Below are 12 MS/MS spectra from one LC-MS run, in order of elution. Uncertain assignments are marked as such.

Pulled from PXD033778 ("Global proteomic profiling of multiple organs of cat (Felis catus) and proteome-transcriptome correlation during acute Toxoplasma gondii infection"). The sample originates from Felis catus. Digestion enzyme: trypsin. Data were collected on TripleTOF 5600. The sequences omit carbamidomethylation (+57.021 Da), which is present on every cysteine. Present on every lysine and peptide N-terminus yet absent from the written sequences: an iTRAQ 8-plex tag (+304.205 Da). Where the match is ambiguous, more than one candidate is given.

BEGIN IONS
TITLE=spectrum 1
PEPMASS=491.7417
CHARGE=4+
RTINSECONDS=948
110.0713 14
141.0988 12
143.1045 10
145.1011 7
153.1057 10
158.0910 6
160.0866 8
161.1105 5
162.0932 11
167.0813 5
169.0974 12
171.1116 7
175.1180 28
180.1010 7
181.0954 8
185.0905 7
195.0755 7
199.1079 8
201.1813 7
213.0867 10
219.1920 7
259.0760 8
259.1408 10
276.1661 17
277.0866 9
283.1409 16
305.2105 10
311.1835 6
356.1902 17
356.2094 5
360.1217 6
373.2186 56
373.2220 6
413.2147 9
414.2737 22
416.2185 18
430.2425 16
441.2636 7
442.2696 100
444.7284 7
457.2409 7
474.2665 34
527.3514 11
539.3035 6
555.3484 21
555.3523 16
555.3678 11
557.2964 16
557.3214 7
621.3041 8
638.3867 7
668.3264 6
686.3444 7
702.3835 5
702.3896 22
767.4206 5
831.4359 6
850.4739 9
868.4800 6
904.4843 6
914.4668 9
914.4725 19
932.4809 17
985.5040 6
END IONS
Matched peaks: y1 = 175.1180, y2 = 276.1661, y3 = 373.2186, y4 = 474.2665, y5 = 621.3041, b1 = 442.2696, b2 = 555.3523, b3 = 702.3896, b4 = 831.4359, b4²⁺ = 416.2185, b5 = 932.4809, y1-NH3 = 158.0910, y2-NH3 = 259.1408, y3-NH3 = 356.1902, y4-NH3 = 457.2409, y6-CH4SO = 686.3444, b3-CH4SO = 638.3867, b5-CH4SO = 868.4800, b5-H2O = 914.4725, a1 = 414.2737, a2 = 527.3514, a5 = 904.4843, int(PA) = 169.0974, int(TP-CO) = 171.1116, int(TP-H2O) = 181.0954, int(TP) = 199.1079, int(M[+15.9949]E-H2O) = 259.0760, int(M[+15.9949]E) = 277.0866, int(PAN) = 283.1409, immonium H = 110.0713, intact tag = 305.2105
Sequences that fit:
- HLM[+15.9949]ETPANEM[+15.9949]TPTR 99%
Calculated monoisotopic mass: 1962.9446 Da
Backbone bonds with an ion: 10 of 13

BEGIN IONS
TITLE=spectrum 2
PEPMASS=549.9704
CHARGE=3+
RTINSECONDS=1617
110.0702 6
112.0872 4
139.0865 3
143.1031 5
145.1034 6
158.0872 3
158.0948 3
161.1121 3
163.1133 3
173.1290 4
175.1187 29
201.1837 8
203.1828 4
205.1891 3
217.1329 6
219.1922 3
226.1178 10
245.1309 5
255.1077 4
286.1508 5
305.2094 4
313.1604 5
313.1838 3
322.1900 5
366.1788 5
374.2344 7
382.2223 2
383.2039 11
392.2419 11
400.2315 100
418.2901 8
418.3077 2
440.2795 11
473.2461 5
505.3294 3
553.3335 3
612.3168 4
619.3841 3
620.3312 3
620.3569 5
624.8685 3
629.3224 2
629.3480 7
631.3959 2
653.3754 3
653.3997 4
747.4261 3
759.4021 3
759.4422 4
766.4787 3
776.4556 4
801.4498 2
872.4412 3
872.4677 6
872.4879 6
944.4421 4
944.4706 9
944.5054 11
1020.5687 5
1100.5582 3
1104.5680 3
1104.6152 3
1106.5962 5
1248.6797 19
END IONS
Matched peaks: y1 = 175.1187, y3 = 400.2315, y7 = 872.4677, b1 = 392.2419, b2 = 505.3294, b3 = 620.3569, b4 = 776.4556, b6 = 1020.5687, b8 = 1248.6797, y1-NH3 = 158.0948, y2-NH3 = 286.1508, y3-H2O = 382.2223, y3-NH3 = 383.2039, y10-NH3²⁺ = 620.3312, b4-NH3 = 759.4422, int(PQ) = 226.1178, immonium R-NH3 = 112.0872, intact tag = 305.2094
Sequences that fit:
- SIDRPFIDPQR 99%
Calculated monoisotopic mass: 1646.9047 Da
Backbone bonds with an ion: 7 of 10

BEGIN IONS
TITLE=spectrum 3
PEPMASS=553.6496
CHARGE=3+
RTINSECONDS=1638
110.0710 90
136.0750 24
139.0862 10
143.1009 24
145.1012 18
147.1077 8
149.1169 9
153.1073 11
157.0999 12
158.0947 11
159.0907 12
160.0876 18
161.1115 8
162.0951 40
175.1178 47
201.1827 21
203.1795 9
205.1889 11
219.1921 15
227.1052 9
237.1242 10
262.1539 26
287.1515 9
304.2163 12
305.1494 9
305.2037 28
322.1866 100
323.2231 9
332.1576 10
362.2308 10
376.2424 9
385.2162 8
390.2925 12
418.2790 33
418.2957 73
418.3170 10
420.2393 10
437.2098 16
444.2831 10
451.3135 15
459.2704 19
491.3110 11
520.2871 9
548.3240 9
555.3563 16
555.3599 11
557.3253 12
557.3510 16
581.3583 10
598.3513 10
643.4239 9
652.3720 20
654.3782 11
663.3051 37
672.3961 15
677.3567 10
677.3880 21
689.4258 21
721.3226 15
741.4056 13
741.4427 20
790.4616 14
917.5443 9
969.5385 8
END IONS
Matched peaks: y1 = 451.3135, y2 = 598.3513, b2 = 491.3110, b3 = 548.3240, b4 = 677.3880, b5 = 790.4616
Sequences that fit:
- SVGELATVM[+15.9949]K 90%
Calculated monoisotopic mass: 1657.9534 Da
Backbone bonds with an ion: 6 of 9

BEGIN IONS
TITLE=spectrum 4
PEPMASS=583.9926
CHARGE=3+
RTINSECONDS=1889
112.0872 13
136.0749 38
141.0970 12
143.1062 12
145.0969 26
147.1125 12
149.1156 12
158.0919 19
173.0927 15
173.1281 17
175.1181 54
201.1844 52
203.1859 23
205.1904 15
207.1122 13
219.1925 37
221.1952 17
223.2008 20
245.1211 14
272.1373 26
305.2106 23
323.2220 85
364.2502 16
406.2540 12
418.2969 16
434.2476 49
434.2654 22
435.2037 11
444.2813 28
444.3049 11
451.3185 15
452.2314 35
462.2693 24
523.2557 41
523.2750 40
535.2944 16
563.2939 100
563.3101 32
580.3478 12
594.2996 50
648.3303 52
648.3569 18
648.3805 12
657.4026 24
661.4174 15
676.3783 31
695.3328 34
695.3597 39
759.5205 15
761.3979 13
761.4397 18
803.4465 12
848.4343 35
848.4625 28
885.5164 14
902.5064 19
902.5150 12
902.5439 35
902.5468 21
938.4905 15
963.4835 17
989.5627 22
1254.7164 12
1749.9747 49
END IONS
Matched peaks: y1 = 175.1181, y4 = 462.2693, y6 = 648.3303, y8 = 848.4343, y9 = 963.4835, b5 = 902.5439, b6 = 989.5627, b8²⁺ = 580.3478, y1-NH3 = 158.0919, y2-NH3 = 245.1211, b3-NH3 = 657.4026, b5-NH3 = 885.5164, parent = 1749.9747, immonium R-NH3 = 112.0872, intact tag = 305.2106
Sequences that fit:
- RVNLDSLGESISR 99%
Calculated monoisotopic mass: 1748.9688 Da
Backbone bonds with an ion: 7 of 12

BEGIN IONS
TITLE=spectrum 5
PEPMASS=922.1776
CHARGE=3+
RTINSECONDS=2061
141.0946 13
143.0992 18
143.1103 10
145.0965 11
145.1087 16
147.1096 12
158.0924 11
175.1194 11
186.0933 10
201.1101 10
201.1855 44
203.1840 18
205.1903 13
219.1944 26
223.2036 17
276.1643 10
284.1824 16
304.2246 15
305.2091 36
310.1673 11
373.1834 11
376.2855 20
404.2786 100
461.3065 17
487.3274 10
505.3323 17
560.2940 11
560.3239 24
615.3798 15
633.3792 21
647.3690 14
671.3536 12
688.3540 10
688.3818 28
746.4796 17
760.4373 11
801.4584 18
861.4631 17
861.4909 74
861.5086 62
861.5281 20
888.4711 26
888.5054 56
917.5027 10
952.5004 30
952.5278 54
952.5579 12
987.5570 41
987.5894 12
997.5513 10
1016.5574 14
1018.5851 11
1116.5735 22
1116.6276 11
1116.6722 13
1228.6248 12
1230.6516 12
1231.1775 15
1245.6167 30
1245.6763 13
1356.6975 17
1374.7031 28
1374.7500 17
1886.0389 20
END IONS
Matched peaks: y1 = 175.1194, y2 = 276.1643, y5 = 560.3239, y6 = 688.3818, y7 = 801.4584, y8 = 888.5054, y9 = 987.5570, y12 = 1374.7031, y14²⁺ = 952.5278, b1 = 404.2786, b2 = 505.3323, b3 = 633.3792, b4 = 746.4796, b5 = 861.4909, b8²⁺ = 760.4373, y1-NH3 = 158.0924, y3-NH3 = 373.1834, y6-NH3 = 671.3536, y11-NH3 = 1228.6248, y12-H2O = 1356.6975, y14-H2O = 1886.0389, b2-H2O = 487.3274, b3-H2O = 615.3798, a1 = 376.2855, int(PKEEEV) = 1016.5574
Sequences that fit:
- VTQLDPKEEEVSLQGINTR 99%
Calculated monoisotopic mass: 2763.5228 Da
Backbone bonds with an ion: 14 of 18

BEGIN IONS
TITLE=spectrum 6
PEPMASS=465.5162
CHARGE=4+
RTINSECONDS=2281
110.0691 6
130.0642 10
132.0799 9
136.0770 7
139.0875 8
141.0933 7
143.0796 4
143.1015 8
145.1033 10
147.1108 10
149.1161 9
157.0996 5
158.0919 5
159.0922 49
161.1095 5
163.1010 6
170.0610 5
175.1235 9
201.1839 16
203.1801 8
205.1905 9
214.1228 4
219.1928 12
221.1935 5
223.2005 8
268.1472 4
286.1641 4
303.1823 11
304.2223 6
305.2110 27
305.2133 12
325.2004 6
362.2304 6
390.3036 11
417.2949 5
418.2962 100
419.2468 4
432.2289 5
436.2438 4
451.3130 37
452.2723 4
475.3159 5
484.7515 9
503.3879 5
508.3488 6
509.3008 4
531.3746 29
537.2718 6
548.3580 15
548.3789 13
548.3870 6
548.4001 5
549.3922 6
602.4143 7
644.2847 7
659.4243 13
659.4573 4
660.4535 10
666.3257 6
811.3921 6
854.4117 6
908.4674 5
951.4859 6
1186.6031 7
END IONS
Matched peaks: y2 = 303.1823, y8²⁺ = 484.7515, y10 = 1186.6031, b1 = 418.2962, b2 = 531.3746, b3 = 602.4143, y1-NH3 = 158.0919, y7-NH3 = 854.4117, a1 = 390.3036, a2 = 503.3879, int(PAR) = 325.2004, int(PARPDE) = 666.3257, intact tag = 305.2133
Sequences that fit:
- ILAAAFPARPDEQR 90%
Calculated monoisotopic mass: 1858.0368 Da
Backbone bonds with an ion: 6 of 13

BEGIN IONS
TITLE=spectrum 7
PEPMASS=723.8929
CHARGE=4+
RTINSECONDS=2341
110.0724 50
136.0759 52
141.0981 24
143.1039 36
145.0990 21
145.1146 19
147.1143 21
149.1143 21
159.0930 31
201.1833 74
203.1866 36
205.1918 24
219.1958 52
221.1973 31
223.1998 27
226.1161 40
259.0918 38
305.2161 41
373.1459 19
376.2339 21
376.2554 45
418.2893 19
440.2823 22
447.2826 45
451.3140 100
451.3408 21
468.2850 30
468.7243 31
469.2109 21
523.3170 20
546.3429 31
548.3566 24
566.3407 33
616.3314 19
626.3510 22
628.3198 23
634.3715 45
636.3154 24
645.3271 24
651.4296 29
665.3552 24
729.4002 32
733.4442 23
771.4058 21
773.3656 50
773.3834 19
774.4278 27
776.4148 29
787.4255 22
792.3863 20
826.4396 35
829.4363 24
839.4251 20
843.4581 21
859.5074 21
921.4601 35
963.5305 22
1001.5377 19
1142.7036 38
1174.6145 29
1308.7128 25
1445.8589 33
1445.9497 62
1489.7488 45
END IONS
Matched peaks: y1 = 451.3140, y3 = 651.4296, y5²⁺ = 418.2893, b3 = 634.3715, b4 = 733.4442, b10²⁺ = 665.3552, b11 = 1489.7488, immonium H = 110.0724
Sequences that fit:
- SLEVMGATVHCPVPQM[+15.9949]IASLK 75%
- SLEVM[+15.9949]GATVHCPVPQMIASLK 15%
Same sequence; the site is what is uncertain.

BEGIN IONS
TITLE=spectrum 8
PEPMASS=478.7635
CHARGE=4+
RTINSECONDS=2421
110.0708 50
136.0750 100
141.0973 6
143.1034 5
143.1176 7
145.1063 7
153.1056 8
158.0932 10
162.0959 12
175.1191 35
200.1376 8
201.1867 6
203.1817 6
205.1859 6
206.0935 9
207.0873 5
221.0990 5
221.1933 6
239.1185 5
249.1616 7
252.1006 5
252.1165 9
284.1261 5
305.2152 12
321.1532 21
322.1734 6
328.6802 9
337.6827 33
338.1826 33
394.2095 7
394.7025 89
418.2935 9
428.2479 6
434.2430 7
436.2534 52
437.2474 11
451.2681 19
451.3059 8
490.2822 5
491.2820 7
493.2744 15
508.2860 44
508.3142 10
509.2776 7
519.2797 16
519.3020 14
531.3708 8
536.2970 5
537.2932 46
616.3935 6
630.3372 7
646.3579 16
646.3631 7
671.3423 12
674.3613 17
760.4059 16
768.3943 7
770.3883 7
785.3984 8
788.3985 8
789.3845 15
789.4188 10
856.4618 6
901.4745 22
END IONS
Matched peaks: y1 = 175.1191, y2 = 338.1826, y3 = 451.2681, y4 = 508.2860, y5 = 671.3423, y6 = 785.3984, b1 = 436.2534, b2 = 537.2932, b3 = 674.3613, b3²⁺ = 337.6827, b4 = 788.3985, b4²⁺ = 394.7025, b5 = 901.4745, y1-NH3 = 158.0932, y2-NH3 = 321.1532, y3-NH3 = 434.2430, b3-H2O²⁺ = 328.6802, b4-H2O = 770.3883, a3 = 646.3631, a4 = 760.4059, immonium H = 110.0708, immonium Y = 136.0750
Sequences that fit:
- MTHNLLLNYGLYR 99%
Calculated monoisotopic mass: 1911.0343 Da
Backbone bonds with an ion: 11 of 12

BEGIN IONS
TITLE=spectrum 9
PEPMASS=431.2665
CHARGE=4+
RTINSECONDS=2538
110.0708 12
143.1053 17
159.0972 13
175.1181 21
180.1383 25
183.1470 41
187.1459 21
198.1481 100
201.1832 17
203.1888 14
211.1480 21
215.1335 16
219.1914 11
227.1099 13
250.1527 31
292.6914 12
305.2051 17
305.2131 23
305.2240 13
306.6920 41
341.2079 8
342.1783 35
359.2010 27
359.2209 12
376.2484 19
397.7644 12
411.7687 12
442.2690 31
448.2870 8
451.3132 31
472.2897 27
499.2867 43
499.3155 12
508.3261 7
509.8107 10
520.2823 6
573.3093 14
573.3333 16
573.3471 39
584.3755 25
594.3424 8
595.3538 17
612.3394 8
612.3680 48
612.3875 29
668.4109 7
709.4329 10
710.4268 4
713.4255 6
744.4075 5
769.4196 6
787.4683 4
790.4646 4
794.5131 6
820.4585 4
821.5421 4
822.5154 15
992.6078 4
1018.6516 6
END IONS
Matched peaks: y1 = 175.1181, y3 = 359.2010, y4 = 472.2897, y5 = 573.3333, y7 = 787.4683, y11²⁺ = 612.3875, b1 = 442.2690, b2 = 499.2867, b2²⁺ = 250.1527, b3 = 612.3680, b3²⁺ = 306.6920, b4 = 709.4329, b5 = 822.5154, b5²⁺ = 411.7687, y3-NH3 = 342.1783, y6-H2O = 668.4109, b7-H2O = 1018.6516, a3 = 584.3755, a5 = 794.5131, immonium H = 110.0708, intact tag = 305.2131
Sequences that fit:
- HGLPLITLTLPSR 99%
Calculated monoisotopic mass: 1721.0506 Da
Backbone bonds with an ion: 10 of 12

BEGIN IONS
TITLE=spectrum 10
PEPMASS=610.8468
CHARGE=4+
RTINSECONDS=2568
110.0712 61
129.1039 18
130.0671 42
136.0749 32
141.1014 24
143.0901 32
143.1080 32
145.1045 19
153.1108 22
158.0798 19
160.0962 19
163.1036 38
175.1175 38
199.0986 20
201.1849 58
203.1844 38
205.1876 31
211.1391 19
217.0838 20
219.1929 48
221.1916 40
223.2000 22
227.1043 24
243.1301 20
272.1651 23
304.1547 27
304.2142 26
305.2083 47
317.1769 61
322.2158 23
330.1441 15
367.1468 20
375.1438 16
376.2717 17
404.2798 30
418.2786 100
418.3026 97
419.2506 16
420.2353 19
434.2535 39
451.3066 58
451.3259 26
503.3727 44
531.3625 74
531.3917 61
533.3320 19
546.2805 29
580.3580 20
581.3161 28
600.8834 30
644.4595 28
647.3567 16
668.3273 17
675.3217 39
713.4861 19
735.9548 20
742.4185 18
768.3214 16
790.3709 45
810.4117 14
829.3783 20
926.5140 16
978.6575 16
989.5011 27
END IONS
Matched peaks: y1 = 175.1175, y2 = 304.1547, y4 = 546.2805, y5 = 675.3217, y6 = 790.3709, y8²⁺ = 647.3567, b1 = 418.3026, b3 = 644.4595, b4-H2O = 713.4861, a2 = 503.3727, intact tag = 305.2083
Sequences that fit:
- LLLSTSLDAKDELEER 90%
Calculated monoisotopic mass: 2439.3682 Da
Backbone bonds with an ion: 8 of 15

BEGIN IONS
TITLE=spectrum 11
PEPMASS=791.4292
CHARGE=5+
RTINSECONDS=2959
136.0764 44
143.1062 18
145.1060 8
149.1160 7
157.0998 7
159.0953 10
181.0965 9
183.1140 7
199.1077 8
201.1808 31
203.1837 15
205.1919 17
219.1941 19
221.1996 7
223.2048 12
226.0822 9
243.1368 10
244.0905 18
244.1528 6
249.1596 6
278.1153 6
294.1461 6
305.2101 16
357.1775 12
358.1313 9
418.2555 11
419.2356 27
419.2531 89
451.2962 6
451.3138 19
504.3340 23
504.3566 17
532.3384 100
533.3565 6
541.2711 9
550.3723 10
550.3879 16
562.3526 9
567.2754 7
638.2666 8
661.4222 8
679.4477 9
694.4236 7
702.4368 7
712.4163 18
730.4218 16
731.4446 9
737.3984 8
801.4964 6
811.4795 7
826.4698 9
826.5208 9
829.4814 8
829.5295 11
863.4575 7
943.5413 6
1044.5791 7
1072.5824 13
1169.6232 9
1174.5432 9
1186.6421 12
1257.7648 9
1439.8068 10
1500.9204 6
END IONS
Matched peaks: y1 = 451.3138, y2 = 550.3879, y6²⁺ = 694.4236, y7 = 1500.9204, b1 = 419.2531, b2 = 532.3384, b6 = 943.5413, b7 = 1072.5824, b8 = 1186.6421, y2-NH3 = 533.3565, y3-H2O = 661.4222, b4-H2O = 712.4163, b8-NH3 = 1169.6232, int(ENL) = 357.1775, immonium Y = 136.0764, intact tag = 305.2101
Sequences that fit:
- NIPTVNENLENYYLEVNELEKFEVK 90%
Calculated monoisotopic mass: 3952.1238 Da
Backbone bonds with an ion: 9 of 24

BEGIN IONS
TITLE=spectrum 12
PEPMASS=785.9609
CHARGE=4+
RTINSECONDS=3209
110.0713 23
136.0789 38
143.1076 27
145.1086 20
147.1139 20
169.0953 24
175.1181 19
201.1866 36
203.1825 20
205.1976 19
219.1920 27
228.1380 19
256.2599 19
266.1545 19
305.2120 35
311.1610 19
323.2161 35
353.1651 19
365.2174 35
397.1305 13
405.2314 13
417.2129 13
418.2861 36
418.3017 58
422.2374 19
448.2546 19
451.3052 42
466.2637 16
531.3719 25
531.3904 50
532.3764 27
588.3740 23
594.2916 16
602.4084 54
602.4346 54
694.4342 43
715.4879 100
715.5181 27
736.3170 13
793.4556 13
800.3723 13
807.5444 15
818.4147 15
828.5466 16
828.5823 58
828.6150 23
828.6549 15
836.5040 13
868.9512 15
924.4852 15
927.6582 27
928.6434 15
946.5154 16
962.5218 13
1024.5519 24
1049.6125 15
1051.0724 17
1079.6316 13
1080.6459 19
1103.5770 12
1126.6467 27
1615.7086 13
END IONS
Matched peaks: y2 = 588.3740, y4 = 836.5040, y6 = 1024.5519, y12²⁺ = 818.4147, y13²⁺ = 868.9512, y17²⁺ = 1051.0724, b1 = 418.3017, b2 = 531.3719, b3 = 602.4084, b4 = 715.4879, b5 = 828.5823, b6 = 927.6582, int(PPAV) = 365.2174, int(PPAVT) = 466.2637, immonium H = 110.0713, intact tag = 305.2120
Sequences that fit:
- LLAILVIPPAVTPGTDQLGMFTHK 99%
Calculated monoisotopic mass: 3139.8293 Da
Backbone bonds with an ion: 12 of 23